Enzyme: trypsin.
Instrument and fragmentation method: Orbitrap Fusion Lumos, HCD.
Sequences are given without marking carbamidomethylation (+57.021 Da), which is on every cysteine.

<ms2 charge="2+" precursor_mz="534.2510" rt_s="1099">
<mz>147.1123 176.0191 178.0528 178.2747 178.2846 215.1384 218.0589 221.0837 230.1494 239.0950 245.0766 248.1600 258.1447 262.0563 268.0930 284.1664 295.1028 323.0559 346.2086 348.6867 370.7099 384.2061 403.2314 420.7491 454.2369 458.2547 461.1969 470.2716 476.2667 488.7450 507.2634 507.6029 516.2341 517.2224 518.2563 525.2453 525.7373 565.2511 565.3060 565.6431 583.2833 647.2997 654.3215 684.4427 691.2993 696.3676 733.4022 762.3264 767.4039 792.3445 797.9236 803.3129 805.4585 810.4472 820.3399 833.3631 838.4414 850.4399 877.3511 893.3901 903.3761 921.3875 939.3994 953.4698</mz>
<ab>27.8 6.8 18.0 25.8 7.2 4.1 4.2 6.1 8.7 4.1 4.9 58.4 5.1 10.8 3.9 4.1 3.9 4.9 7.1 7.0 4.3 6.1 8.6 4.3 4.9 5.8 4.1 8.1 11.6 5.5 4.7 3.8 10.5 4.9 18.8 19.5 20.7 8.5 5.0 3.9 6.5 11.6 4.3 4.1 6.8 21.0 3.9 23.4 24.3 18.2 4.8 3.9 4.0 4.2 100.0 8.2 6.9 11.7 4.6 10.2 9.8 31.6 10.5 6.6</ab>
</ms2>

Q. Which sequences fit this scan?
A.
1) CGPRYGETK, 0.95

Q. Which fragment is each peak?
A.
* 147.1123 = y1
* 248.1600 = y2
* 850.4399 = y7
* 454.2369 = y8 2+
* 218.0589 = b2
* 691.2993 = b6
* 820.3399 = b7
* 921.3875 = b8
* 461.1969 = b8 2+
* 230.1494 = y2-H2O
* 803.3129 = b7-NH3
* 903.3761 = b8-H2O
* 792.3445 = a7
* 893.3901 = a8
* 525.2453 = p-H2O 2+
* 525.7373 = p-NH3 2+